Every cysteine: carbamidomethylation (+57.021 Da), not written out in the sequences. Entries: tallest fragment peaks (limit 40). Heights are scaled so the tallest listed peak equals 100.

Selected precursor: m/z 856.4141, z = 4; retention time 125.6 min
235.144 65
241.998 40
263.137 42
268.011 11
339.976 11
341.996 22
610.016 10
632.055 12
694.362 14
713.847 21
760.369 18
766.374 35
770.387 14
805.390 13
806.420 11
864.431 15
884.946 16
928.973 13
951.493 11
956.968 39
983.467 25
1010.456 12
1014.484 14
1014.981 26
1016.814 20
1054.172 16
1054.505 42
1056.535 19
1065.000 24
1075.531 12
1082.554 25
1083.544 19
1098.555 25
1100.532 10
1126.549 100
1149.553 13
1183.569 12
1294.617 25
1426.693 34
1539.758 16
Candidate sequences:
* YVLTGRYDSAPATDGSGTALGWTVAW[+31.9898]KNNYR (40%)
* anything else (60%)
Marked peaks: [(1126.549, "b10"), (235.144, "a2"), (263.137, "b2"), (1054.505, "y29(3+)+i"), (956.968, "y17(2+)"), (766.374, "y21(3+)"), (1426.693, "y11"), (1014.981, "y18(2+)+i"), (1082.554, "y8"), (983.467, "y7"), (1294.617, "b12"), (1098.555, "a10"), (1065.000, "y19(2+)"), (713.847, "y11(2+)"), (1539.758, "y12"), (884.946, "y15(2+)"), (1054.172, "y29(3+)"), (1014.484, "y18(2+)"), (694.362, "y5"), (770.387, "y12(2+)"), (1183.569, "y9"), (1100.532, "y20(2+)")]

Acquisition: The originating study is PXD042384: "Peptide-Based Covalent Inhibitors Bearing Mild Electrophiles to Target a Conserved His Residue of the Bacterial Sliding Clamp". The sample under study is from Escherichia coli. Enzymatic digestion was performed using trypsin. Instrument | Q Exactive.